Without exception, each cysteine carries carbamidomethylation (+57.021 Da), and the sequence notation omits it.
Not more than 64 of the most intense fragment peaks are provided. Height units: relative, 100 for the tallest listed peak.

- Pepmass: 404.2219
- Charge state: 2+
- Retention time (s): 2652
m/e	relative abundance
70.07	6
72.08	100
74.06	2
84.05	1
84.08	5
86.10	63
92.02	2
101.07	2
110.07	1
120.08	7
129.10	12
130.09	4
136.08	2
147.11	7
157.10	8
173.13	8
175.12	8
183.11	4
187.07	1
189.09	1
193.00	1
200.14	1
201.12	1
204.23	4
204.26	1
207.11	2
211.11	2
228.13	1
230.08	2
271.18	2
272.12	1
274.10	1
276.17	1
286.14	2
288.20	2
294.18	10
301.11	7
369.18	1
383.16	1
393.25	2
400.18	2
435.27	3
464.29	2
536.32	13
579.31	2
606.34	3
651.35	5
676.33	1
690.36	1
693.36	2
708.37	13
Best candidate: VGDTFIR [confident, 99%]
Modifications: none
Chemical formula: C36H58N10O11
Precursor error: +0.7 ppm
Share of listed intensity explained: 72%
Cleavages seen: 6 of 6
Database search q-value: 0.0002
Fragment annotation: 72.08 [imm V], 74.06 [imm T], 86.10 [imm L/I], 120.08 [imm F], 129.10 [a2], 157.10 [b2], 175.12 [y1], 271.18 [y2-NH3], 272.12 [b3], 274.10 [internal GDT], 288.20 [y2], 435.27 [y3], 536.32 [y4], 651.35 [y5], 690.36 [y6-H2O], 708.37 [y6]

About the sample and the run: Enzyme used for proteolysis: trypsin. The instrument used was Q Exactive.